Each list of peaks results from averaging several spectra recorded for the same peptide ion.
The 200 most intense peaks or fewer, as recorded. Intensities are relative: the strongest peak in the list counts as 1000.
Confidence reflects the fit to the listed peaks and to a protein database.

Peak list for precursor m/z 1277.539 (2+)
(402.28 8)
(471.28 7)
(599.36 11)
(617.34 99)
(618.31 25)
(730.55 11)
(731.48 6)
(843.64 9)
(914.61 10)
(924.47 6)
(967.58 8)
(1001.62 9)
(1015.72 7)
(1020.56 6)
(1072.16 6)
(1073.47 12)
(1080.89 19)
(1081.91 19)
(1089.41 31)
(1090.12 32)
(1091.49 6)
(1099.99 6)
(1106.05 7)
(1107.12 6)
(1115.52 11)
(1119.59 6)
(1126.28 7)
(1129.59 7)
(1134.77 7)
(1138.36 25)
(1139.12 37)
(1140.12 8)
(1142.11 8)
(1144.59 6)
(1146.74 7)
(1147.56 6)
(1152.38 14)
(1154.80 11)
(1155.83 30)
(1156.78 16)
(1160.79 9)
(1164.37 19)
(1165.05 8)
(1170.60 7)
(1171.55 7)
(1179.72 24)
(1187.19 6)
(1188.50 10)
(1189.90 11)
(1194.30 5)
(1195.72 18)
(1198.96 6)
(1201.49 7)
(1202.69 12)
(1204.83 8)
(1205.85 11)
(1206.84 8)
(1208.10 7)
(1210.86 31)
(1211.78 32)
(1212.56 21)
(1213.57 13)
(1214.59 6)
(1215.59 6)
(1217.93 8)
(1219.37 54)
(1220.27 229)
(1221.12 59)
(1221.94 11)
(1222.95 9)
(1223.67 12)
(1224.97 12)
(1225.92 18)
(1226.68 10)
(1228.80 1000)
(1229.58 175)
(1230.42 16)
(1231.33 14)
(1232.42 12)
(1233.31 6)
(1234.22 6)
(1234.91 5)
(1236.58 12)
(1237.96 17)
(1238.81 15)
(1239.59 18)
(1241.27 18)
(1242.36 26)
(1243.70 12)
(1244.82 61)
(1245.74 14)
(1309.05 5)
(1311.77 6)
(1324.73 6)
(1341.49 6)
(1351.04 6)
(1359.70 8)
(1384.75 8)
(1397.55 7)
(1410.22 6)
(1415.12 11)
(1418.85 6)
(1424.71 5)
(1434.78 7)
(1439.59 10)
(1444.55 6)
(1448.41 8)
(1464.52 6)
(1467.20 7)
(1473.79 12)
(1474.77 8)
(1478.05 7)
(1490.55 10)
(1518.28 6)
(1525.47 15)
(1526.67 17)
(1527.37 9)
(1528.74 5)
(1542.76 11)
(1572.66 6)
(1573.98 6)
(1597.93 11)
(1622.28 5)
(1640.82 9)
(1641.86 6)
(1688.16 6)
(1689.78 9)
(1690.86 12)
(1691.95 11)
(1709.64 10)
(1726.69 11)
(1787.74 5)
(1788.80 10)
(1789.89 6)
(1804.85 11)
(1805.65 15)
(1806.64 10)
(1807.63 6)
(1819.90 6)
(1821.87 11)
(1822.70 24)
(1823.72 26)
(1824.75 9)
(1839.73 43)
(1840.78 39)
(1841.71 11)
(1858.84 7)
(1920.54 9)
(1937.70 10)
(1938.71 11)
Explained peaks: y5 = 617.34; y5 M+1 = 618.31; y19-98(2+) = 1089.41; y19(2+) = 1138.36; b20-98(2+) = 1155.83; precursor-98(2+) = 1228.80; b16-98 = 1839.73; b16-98 M+1 = 1840.78
Candidate sequences:
1) YDMNNEFSNDENS(+79.97)ALIPHHVK: 65%
2) YDMNNEFS(+79.97)NDENSALIPHHVK: 35%
The site of the modification is ambiguous.

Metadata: Biological source: Plasmodium falciparum. The spectra were recorded with CID fragmentation. MS2 resolution: low (0.5 m/z tolerance).